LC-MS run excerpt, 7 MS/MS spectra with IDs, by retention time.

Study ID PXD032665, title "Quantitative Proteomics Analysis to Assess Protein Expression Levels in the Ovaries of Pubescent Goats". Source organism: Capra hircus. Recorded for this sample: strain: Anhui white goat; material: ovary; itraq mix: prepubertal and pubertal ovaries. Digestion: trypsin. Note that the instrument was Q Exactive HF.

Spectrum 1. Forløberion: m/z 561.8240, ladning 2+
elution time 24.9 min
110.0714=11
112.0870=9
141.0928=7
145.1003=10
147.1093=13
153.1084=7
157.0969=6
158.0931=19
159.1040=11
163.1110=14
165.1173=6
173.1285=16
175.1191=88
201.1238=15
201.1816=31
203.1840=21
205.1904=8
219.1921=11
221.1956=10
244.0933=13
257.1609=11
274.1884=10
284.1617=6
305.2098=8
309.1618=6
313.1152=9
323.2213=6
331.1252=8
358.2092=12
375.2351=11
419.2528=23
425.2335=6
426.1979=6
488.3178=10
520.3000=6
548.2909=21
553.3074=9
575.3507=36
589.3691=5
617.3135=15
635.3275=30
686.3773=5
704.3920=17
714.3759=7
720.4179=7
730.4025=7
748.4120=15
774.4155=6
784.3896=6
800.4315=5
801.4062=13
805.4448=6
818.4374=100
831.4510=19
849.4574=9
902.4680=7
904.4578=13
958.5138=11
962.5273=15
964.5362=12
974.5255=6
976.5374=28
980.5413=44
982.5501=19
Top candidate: (+304.21)-NESLTVR
P(correct): 0.99
Also possible: nothing close
Mods: an iTRAQ 8-plex tag on the N-terminus
Formula: C40[13C]7H83N14[15N]O16
Calculated monoisotopic mass: 1121.6347 Da
Intensity explained: 42%
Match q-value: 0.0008
Annotation:
110.0714=11 (?)
112.0870=9 (imm R-NH3)
141.0928=7 (?)
145.1003=10 (?)
147.1093=13 (?)
153.1084=7 (?)
157.0969=6 (?)
158.0931=19 (y(1)-NH3)
159.1040=11 (?)
163.1110=14 (?)
165.1173=6 (?)
173.1285=16 (?)
175.1191=88 (y(1))
201.1238=15 (?)
201.1816=31 (?)
203.1840=21 (?)
205.1904=8 (?)
219.1921=11 (?)
221.1956=10 (?)
244.0933=13 (?)
257.1609=11 (y(2)-NH3)
274.1884=10 (y(2))
284.1617=6 (?)
305.2098=8 (whole tag)
309.1618=6 (?)
313.1152=9 (?)
323.2213=6 (?)
331.1252=8 (?)
358.2092=12 (y(3)-NH3)
375.2351=11 (y(3))
419.2528=23 (b(1))
425.2335=6 (?)
426.1979=6 (?)
488.3178=10 (y(4))
520.3000=6 (a(2))
548.2909=21 (b(2))
553.3074=9 (precursor-NH3++)
575.3507=36 (y(5))
589.3691=5 (?)
617.3135=15 (b(3)-H2O)
635.3275=30 (b(3))
686.3773=5 (y(6)-H2O)
704.3920=17 (y(6))
714.3759=7 (?)
720.4179=7 (a(4))
730.4025=7 (b(4)-H2O)
748.4120=15 (b(4))
774.4155=6 (?)
784.3896=6 (?)
800.4315=5 (?)
801.4062=13 (?)
805.4448=6 (?)
818.4374=100 (?)
831.4510=19 (b(5)-H2O)
849.4574=9 (b(5))
902.4680=7 (?)
904.4578=13 (?)
958.5138=11 (?)
962.5273=15 (?)
964.5362=12 (?)
974.5255=6 (?)
976.5374=28 (?)
980.5413=44 (?)
982.5501=19 (?)

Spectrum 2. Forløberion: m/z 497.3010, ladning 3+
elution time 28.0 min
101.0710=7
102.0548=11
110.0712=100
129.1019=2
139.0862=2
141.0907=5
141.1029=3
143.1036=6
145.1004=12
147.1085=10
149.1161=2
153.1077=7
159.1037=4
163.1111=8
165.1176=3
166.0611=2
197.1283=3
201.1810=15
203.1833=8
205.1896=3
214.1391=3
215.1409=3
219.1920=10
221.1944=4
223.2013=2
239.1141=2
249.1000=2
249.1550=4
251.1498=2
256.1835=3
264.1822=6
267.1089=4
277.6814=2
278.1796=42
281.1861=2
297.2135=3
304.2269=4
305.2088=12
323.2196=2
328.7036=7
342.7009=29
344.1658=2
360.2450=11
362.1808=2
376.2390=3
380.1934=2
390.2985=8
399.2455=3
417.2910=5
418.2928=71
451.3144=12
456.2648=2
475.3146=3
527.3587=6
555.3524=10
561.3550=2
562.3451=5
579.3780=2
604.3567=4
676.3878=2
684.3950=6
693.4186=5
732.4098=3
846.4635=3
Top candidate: (+304.21)-LHELNQK(+304.21)
P(correct): 0.98
Also possible: nothing close
Mods: an iTRAQ 8-plex tag on the N-terminus and an iTRAQ 8-plex tag on K7
Formula: C52[13C]14H112N18[15N]2O18
Calculated monoisotopic mass: 1488.8874 Da
Intensity explained: 65%
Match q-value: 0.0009
Annotation:
101.0710=7 (imm Q)
102.0548=11 (imm E)
110.0712=100 (imm H)
129.1019=2 (?)
139.0862=2 (?)
141.0907=5 (?)
141.1029=3 (?)
143.1036=6 (?)
145.1004=12 (?)
147.1085=10 (?)
149.1161=2 (?)
153.1077=7 (?)
159.1037=4 (?)
163.1111=8 (?)
165.1176=3 (?)
166.0611=2 (?)
197.1283=3 (?)
201.1810=15 (?)
203.1833=8 (?)
205.1896=3 (?)
214.1391=3 (?)
215.1409=3 (?)
219.1920=10 (?)
221.1944=4 (?)
223.2013=2 (?)
239.1141=2 (internal HE-CO)
249.1000=2 (?)
249.1550=4 (?)
251.1498=2 (?)
256.1835=3 (?)
264.1822=6 (?)
267.1089=4 (internal HE)
277.6814=2 (?)
278.1796=42 (b(2)++)
281.1861=2 (?)
297.2135=3 (?)
304.2269=4 (?)
305.2088=12 (whole tag)
323.2196=2 (?)
328.7036=7 (?)
342.7009=29 (b(3)++)
344.1658=2 (?)
360.2450=11 (?)
362.1808=2 (internal HEL-H2O)
376.2390=3 (?)
380.1934=2 (internal HEL)
390.2985=8 (a(1))
399.2455=3 (b(4)++)
417.2910=5 (?)
418.2928=71 (b(1))
451.3144=12 (y(1))
456.2648=2 (b(5)++)
475.3146=3 (?)
527.3587=6 (a(2))
555.3524=10 (b(2))
561.3550=2 (?)
562.3451=5 (y(2)-NH3)
579.3780=2 (y(2))
604.3567=4 (?)
676.3878=2 (y(3)-NH3)
684.3950=6 (b(3))
693.4186=5 (y(3))
732.4098=3 (?)
846.4635=3 (?)

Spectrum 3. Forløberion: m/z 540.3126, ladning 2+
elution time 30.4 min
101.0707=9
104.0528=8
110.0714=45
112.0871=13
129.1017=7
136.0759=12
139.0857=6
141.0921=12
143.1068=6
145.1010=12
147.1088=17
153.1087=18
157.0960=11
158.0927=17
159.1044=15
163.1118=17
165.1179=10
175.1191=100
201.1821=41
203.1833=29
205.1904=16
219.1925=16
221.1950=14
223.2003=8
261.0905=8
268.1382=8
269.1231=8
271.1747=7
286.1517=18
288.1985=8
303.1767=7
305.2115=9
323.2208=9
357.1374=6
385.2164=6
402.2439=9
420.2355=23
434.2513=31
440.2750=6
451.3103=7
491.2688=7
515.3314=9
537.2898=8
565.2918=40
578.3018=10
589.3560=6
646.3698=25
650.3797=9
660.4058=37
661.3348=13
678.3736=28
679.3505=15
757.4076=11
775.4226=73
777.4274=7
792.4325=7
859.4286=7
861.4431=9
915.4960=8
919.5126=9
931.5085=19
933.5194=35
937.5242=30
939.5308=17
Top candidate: (+304.21)-DASTLIR
P(correct): 0.90
Also possible: nothing close
Mods: an iTRAQ 8-plex tag on the N-terminus
Formula: C39[13C]7H82N13[15N]O15
Calculated monoisotopic mass: 1078.6289 Da
Intensity explained: 25%
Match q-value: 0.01
Annotation:
101.0707=9 (?)
104.0528=8 (?)
110.0714=45 (?)
112.0871=13 (imm R-NH3)
129.1017=7 (?)
136.0759=12 (?)
139.0857=6 (?)
141.0921=12 (?)
143.1068=6 (?)
145.1010=12 (?)
147.1088=17 (?)
153.1087=18 (?)
157.0960=11 (?)
158.0927=17 (y(1)-NH3)
159.1044=15 (?)
163.1118=17 (?)
165.1179=10 (?)
175.1191=100 (y(1))
201.1821=41 (?)
203.1833=29 (?)
205.1904=16 (?)
219.1925=16 (?)
221.1950=14 (?)
223.2003=8 (?)
261.0905=8 (?)
268.1382=8 (?)
269.1231=8 (?)
271.1747=7 (y(2)-NH3)
286.1517=18 (?)
288.1985=8 (y(2))
303.1767=7 (?)
305.2115=9 (whole tag)
323.2208=9 (?)
357.1374=6 (?)
385.2164=6 (?)
402.2439=9 (?)
420.2355=23 (b(1))
434.2513=31 (?)
440.2750=6 (?)
451.3103=7 (?)
491.2688=7 (b(2))
515.3314=9 (?)
537.2898=8 (?)
565.2918=40 (?)
578.3018=10 (b(3))
589.3560=6 (y(5))
646.3698=25 (?)
650.3797=9 (?)
660.4058=37 (y(6))
661.3348=13 (b(4)-H2O)
678.3736=28 (?)
679.3505=15 (b(4))
757.4076=11 (?)
775.4226=73 (?)
777.4274=7 (?)
792.4325=7 (b(5))
859.4286=7 (?)
861.4431=9 (?)
915.4960=8 (?)
919.5126=9 (?)
931.5085=19 (?)
933.5194=35 (?)
937.5242=30 (?)
939.5308=17 (?)

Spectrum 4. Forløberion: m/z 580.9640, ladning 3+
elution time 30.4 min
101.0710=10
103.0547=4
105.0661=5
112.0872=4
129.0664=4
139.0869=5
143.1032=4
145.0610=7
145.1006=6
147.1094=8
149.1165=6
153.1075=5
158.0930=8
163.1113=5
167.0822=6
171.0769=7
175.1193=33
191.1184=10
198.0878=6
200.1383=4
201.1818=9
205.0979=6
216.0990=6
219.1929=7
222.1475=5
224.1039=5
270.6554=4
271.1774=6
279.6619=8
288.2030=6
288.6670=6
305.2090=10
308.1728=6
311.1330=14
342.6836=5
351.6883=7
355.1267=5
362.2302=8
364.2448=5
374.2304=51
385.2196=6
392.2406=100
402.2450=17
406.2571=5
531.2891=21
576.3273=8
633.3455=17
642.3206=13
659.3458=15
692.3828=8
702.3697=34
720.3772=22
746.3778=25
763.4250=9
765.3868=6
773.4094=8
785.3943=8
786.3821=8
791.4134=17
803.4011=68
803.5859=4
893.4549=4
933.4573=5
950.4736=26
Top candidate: (+304.21)-SPSGSAFGSQENLR
P(correct): 0.99
Also possible: nothing close
Mods: an iTRAQ 8-plex tag on the N-terminus
Formula: C66[13C]7H117N22[15N]O26
Calculated monoisotopic mass: 1739.8745 Da
Intensity explained: 68%
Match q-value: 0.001
Annotation:
101.0710=10 (imm Q)
103.0547=4 (?)
105.0661=5 (?)
112.0872=4 (imm R-NH3)
129.0664=4 (?)
139.0869=5 (?)
143.1032=4 (?)
145.0610=7 (internal SG)
145.1006=6 (?)
147.1094=8 (?)
149.1165=6 (?)
153.1075=5 (?)
158.0930=8 (y(1)-NH3)
163.1113=5 (?)
167.0822=6 (?)
171.0769=7 (?)
175.1193=33 (y(1))
191.1184=10 (?)
198.0878=6 (internal SQ-H2O)
200.1383=4 (?)
201.1818=9 (?)
205.0979=6 (internal FG)
216.0990=6 (internal SQ)
219.1929=7 (?)
222.1475=5 (?)
224.1039=5 (?)
270.6554=4 (?)
271.1774=6 (y(2)-NH3)
279.6619=8 (?)
288.2030=6 (y(2))
288.6670=6 (?)
305.2090=10 (?)
308.1728=6 (?)
311.1330=14 (?)
342.6836=5 (?)
351.6883=7 (?)
355.1267=5 (?)
362.2302=8 (?)
364.2448=5 (a(1))
374.2304=51 (?)
385.2196=6 (y(3)-NH3)
392.2406=100 (b(1))
402.2450=17 (y(3))
406.2571=5 (?)
531.2891=21 (y(4))
576.3273=8 (b(3))
633.3455=17 (b(4))
642.3206=13 (y(5)-NH3)
659.3458=15 (y(5))
692.3828=8 (a(5))
702.3697=34 (b(5)-H2O)
720.3772=22 (b(5))
746.3778=25 (y(6))
763.4250=9 (a(6))
765.3868=6 (?)
773.4094=8 (b(6)-H2O)
785.3943=8 (y(7)-H2O)
786.3821=8 (y(7)-NH3)
791.4134=17 (b(6))
803.4011=68 (y(7))
803.5859=4 (?)
893.4549=4 (?)
933.4573=5 (y(8)-NH3)
950.4736=26 (y(8))

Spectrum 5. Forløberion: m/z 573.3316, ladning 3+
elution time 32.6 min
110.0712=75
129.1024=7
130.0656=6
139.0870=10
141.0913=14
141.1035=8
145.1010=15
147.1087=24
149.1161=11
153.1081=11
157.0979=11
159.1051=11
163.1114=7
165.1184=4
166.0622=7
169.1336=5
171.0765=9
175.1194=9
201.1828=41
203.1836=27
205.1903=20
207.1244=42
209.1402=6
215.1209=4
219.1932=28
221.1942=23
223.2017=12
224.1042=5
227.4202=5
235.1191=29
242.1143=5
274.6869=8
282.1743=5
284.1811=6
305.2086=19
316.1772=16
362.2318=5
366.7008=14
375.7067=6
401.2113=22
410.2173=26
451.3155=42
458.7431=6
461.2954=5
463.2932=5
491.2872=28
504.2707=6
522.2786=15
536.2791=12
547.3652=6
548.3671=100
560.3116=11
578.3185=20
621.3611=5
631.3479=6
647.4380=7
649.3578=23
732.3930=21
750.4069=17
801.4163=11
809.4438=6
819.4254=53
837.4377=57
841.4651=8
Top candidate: (+304.21)-WSATSPHVPK(+304.21)
P(correct): 0.99
Also possible: nothing close
Mods: an iTRAQ 8-plex tag on the N-terminus and an iTRAQ 8-plex tag on K10
Formula: C65[13C]14H124N20[15N]2O20
Calculated monoisotopic mass: 1716.9773 Da
Intensity explained: 54%
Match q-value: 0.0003
Annotation:
110.0712=75 (imm H)
129.1024=7 (?)
130.0656=6 (?)
139.0870=10 (?)
141.0913=14 (?)
141.1035=8 (?)
145.1010=15 (?)
147.1087=24 (?)
149.1161=11 (?)
153.1081=11 (?)
157.0979=11 (?)
159.1051=11 (?)
163.1114=7 (?)
165.1184=4 (?)
166.0622=7 (?)
169.1336=5 (?)
171.0765=9 (?)
175.1194=9 (?)
201.1828=41 (?)
203.1836=27 (?)
205.1903=20 (?)
207.1244=42 (internal PH-CO)
209.1402=6 (?)
215.1209=4 (?)
219.1932=28 (?)
221.1942=23 (?)
223.2017=12 (?)
224.1042=5 (?)
227.4202=5 (?)
235.1191=29 (internal PH)
242.1143=5 (?)
274.6869=8 (y(2)++)
282.1743=5 (?)
284.1811=6 (?)
305.2086=19 (whole tag)
316.1772=16 (?)
362.2318=5 (?)
366.7008=14 (?)
375.7067=6 (?)
401.2113=22 (?)
410.2173=26 (?)
451.3155=42 (y(1))
458.7431=6 (?)
461.2954=5 (?)
463.2932=5 (a(1))
491.2872=28 (b(1))
504.2707=6 (?)
522.2786=15 (?)
536.2791=12 (b(7)++)
547.3652=6 (?)
548.3671=100 (y(2))
560.3116=11 (b(2)-H2O)
578.3185=20 (b(2))
621.3611=5 (a(3))
631.3479=6 (b(3)-H2O)
647.4380=7 (y(3))
649.3578=23 (b(3))
732.3930=21 (b(4)-H2O)
750.4069=17 (b(4))
801.4163=11 (?)
809.4438=6 (a(5))
819.4254=53 (b(5)-H2O)
837.4377=57 (b(5))
841.4651=8 (?)

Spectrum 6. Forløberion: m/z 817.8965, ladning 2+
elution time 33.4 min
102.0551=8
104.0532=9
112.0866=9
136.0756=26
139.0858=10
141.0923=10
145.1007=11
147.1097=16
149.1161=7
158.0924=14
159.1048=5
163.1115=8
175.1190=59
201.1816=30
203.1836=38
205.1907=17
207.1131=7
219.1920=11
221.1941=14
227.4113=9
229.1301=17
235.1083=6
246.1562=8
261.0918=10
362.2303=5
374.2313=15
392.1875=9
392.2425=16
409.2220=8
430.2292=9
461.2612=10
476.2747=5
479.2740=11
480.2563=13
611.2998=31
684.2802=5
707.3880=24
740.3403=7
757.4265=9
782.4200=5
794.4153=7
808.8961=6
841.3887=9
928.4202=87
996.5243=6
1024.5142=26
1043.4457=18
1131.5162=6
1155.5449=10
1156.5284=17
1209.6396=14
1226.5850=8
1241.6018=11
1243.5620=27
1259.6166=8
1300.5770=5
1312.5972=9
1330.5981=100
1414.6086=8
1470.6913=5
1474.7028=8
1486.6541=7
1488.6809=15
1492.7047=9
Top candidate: (+304.21)-SSLDSTEMAYAR
P(correct): 0.99
Also possible: nothing close
Mods: an iTRAQ 8-plex tag on the N-terminus
Formula: C61[13C]7H111N18[15N]O25S
Calculated monoisotopic mass: 1633.7924 Da
Intensity explained: 53%
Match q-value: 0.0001
Annotation:
102.0551=8 (imm E)
104.0532=9 (imm M)
112.0866=9 (imm R-NH3)
136.0756=26 (imm Y)
139.0858=10 (?)
141.0923=10 (?)
145.1007=11 (?)
147.1097=16 (?)
149.1161=7 (?)
158.0924=14 (y(1)-NH3)
159.1048=5 (?)
163.1115=8 (?)
175.1190=59 (y(1))
201.1816=30 (?)
203.1836=38 (?)
205.1907=17 (?)
207.1131=7 (internal AY-CO)
219.1920=11 (?)
221.1941=14 (?)
227.4113=9 (?)
229.1301=17 (y(2)-NH3)
235.1083=6 (internal AY)
246.1562=8 (y(2))
261.0918=10 (internal EM)
362.2303=5 (?)
374.2313=15 (?)
392.1875=9 (y(3)-NH3)
392.2425=16 (b(1))
409.2220=8 (y(3))
430.2292=9 (?)
461.2612=10 (b(2)-H2O)
476.2747=5 (?)
479.2740=11 (b(2))
480.2563=13 (y(4))
611.2998=31 (y(5))
684.2802=5 (?)
707.3880=24 (b(4))
740.3403=7 (y(6))
757.4265=9 (?)
782.4200=5 (?)
794.4153=7 (b(5))
808.8961=6 (precursor-H2O++)
841.3887=9 (y(7))
928.4202=87 (y(8))
996.5243=6 (?)
1024.5142=26 (b(7))
1043.4457=18 (y(9))
1131.5162=6 (?)
1155.5449=10 (b(8))
1156.5284=17 (y(10))
1209.6396=14 (?)
1226.5850=8 (b(9))
1241.6018=11 (?)
1243.5620=27 (y(11))
1259.6166=8 (?)
1300.5770=5 (?)
1312.5972=9 (?)
1330.5981=100 (?)
1414.6086=8 (?)
1470.6913=5 (?)
1474.7028=8 (?)
1486.6541=7 (?)
1488.6809=15 (?)
1492.7047=9 (?)

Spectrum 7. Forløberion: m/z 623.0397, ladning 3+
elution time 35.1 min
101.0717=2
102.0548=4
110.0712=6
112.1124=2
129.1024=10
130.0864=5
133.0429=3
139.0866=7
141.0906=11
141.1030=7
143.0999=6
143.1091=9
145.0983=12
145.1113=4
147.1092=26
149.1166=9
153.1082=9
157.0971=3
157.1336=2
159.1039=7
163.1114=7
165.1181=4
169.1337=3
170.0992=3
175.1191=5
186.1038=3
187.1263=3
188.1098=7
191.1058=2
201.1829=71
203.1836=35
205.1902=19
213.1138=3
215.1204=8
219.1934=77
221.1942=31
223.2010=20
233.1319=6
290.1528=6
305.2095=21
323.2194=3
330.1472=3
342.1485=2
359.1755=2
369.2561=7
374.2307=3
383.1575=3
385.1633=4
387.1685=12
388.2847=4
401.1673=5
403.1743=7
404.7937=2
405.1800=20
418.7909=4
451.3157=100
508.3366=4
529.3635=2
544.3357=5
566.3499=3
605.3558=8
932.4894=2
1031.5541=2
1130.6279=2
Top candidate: (+304.21)-K(+304.21)VVQSLEQTAR
P(correct): 0.90
Also possible: nothing close
Mods: an iTRAQ 8-plex tag on the N-terminus and an iTRAQ 8-plex tag on K1
Formula: C67[13C]14H143N23[15N]2O24
Calculated monoisotopic mass: 1866.1148 Da
Intensity explained: 4%
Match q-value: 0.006
Annotation:
101.0717=2 (imm Q)
102.0548=4 (imm E)
110.0712=6 (?)
112.1124=2 (?)
129.1024=10 (?)
130.0864=5 (?)
133.0429=3 (?)
139.0866=7 (?)
141.0906=11 (?)
141.1030=7 (?)
143.0999=6 (?)
143.1091=9 (?)
145.0983=12 (?)
145.1113=4 (?)
147.1092=26 (?)
149.1166=9 (?)
153.1082=9 (?)
157.0971=3 (?)
157.1336=2 (?)
159.1039=7 (?)
163.1114=7 (?)
165.1181=4 (?)
169.1337=3 (?)
170.0992=3 (?)
175.1191=5 (y(1))
186.1038=3 (?)
187.1263=3 (?)
188.1098=7 (?)
191.1058=2 (?)
201.1829=71 (?)
203.1836=35 (?)
205.1902=19 (?)
213.1138=3 (?)
215.1204=8 (?)
219.1934=77 (?)
221.1942=31 (?)
223.2010=20 (?)
233.1319=6 (?)
290.1528=6 (?)
305.2095=21 (?)
323.2194=3 (?)
330.1472=3 (?)
342.1485=2 (?)
359.1755=2 (?)
369.2561=7 (b(1)++)
374.2307=3 (?)
383.1575=3 (?)
385.1633=4 (?)
387.1685=12 (?)
388.2847=4 (?)
401.1673=5 (?)
403.1743=7 (?)
404.7937=2 (?)
405.1800=20 (?)
418.7909=4 (b(2)++)
451.3157=100 (?)
508.3366=4 (?)
529.3635=2 (?)
544.3357=5 (?)
566.3499=3 (?)
605.3558=8 (?)
932.4894=2 (y(8))
1031.5541=2 (y(9))
1130.6279=2 (y(10))